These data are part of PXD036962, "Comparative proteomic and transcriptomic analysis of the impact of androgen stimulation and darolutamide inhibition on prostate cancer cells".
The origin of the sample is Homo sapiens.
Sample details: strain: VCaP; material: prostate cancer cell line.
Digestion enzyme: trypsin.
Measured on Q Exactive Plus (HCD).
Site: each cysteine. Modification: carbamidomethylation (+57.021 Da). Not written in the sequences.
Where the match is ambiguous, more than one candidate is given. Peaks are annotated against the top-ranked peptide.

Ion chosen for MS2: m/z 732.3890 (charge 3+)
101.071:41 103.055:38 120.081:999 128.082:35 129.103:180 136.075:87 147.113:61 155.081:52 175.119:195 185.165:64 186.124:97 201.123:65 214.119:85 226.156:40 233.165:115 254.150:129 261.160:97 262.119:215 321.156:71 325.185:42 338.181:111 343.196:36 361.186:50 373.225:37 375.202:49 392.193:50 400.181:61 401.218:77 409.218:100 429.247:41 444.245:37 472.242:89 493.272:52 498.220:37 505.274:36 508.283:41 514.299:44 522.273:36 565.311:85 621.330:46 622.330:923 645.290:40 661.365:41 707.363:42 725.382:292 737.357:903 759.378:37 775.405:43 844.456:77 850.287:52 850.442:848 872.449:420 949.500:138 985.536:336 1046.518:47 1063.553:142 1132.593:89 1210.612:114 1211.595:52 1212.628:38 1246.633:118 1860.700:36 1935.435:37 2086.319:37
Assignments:
175.119,y1 +R
338.181,y2 +Y
409.218,y3 +A
508.283,y4 +V
565.311,y5 +G
622.330,y6 +G
737.357,y7 +D
850.442,y8 +L
949.500,y9 +V
1063.553,y10 +N
1210.612,y11 +F
343.196,b3 +KVD
472.242,b4 +E
725.382,b7 +PGV
872.449,b8 +F
985.536,b9 +I
493.272,b9++
1132.593,b10 +F
1246.633,b11 +N
321.156,y2-NH3
392.193,y3-NH3
1046.518,y10-NH3
325.185,b3-H2O
707.363,b7-H2O
444.245,a4
844.456,a8
155.081,PG internal
186.124,NV-CO internal
214.119,NV internal
233.165,FI-CO internal
254.150,PGV internal
261.160,FI internal
262.119,FN internal
361.186,FNV internal
375.202,IFN internal
401.218,PGVF internal
514.299,PGVFI internal
522.273,FIFN internal
120.081,immonium F
136.075,immonium Y
Top candidate: KVDEPGVFIFNVLDGGVAYR
How sure: 99%
Competing matches: none
Calculated mass: 2194.1423 Da; Precursor mass error: +1.3 ppm; Intensity explained: 86%; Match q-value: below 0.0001; Protein's organism: Homo sapiens; Order not fixed by the main ion series: K1-D3, P5-V7